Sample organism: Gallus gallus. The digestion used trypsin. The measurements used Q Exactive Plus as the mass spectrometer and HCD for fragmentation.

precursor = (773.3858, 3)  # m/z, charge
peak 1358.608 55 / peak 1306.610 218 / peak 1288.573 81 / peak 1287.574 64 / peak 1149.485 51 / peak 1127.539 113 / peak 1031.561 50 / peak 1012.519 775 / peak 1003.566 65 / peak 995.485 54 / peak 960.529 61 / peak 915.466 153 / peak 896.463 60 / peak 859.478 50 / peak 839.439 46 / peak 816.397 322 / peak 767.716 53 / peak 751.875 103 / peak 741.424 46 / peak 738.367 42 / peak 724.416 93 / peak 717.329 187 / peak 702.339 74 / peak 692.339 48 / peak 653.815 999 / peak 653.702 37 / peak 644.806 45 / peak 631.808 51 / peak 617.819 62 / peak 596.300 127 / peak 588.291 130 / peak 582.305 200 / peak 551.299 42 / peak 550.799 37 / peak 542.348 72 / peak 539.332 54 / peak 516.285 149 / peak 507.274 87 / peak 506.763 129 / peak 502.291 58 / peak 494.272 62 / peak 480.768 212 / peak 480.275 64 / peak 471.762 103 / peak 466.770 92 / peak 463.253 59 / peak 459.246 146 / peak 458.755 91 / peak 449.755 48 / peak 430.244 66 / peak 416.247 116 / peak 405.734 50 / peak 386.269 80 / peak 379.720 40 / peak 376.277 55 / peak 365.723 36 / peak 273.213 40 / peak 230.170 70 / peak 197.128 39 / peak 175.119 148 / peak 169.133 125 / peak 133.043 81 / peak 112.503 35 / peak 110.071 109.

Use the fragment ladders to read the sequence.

A precursor at m/z 773.3858 with charge 3+ means a neutral mass of 2317.136 Da.

y ions: C-terminus first, starting mass water plus a proton (19.018):
y1 175.119: +156.101 = R
y3 459.246: +284.127 = a gap, perhaps F + H
y4 588.291: +129.045 = E
y5 717.329: +129.038 = E
y6 816.397: +99.068 = V
y7 915.466: +99.069 = V
y8 1012.519: +97.053 = P
y9 1127.539: +115.020 = D
y10 1287.574: +160.035 = C(+57.02)
y11 1358.608: +71.034 = A
Delta (MH+ - last y): 959.53 = residues left unassigned

For the b series, read from the N-terminus and start from a proton (1.007):
b1 386.269: +385.262 = R with the terminal +229.16
b? 859.478: +473.209 = residues left unassigned
b? 960.529: +101.051 = T
b? 1031.561: +71.032 = A
b? 1306.610: +275.049 = a gap, perhaps C(+57.02) + D

Combined: [TMT6plex]-R<473.209>TAC[Carbamidomethyl]DPVVEE<284.127>R. These steps give only the mass of each gap.

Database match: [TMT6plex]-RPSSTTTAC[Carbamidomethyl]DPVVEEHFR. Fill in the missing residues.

- PSSTT: calculated 473.212, observed 473.209
- HF: calculated 284.127, observed 284.127
Peptide mass: 2317.132 Da (calculated).

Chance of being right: 99%
Assignments:
- 653.82: b10^2
- 1012.52: y8
- 816.40: y6
- 1306.61: b10
- 480.77: b7^2
- 717.33: y5
- 915.47: y7
- 516.29: b8^2
- 175.12: y1
- 459.25: y3
- 588.29: y4
- 506.76: y8^2
- 596.30: b9^2
- 169.13: internal-PV-28
- 1127.54: y9
- 110.07: imm. H
- 751.88: b12^2
- 471.76: b7-18^2
- 1288.57: y10 iso1
- 133.04: imm. C(cam)
- 386.27: b1
- 702.34: b11^2
- 230.17: cleaved tag
- 430.24: b6^2
- 1003.57: a8
- 1287.57: y10
- 960.53: b7
- 1358.61: y11
- 995.49: y8-17
- 1031.56: b8
- 859.48: b6
- 644.81: b10-18^2
- 379.72: b5^2
- 197.13: internal-PV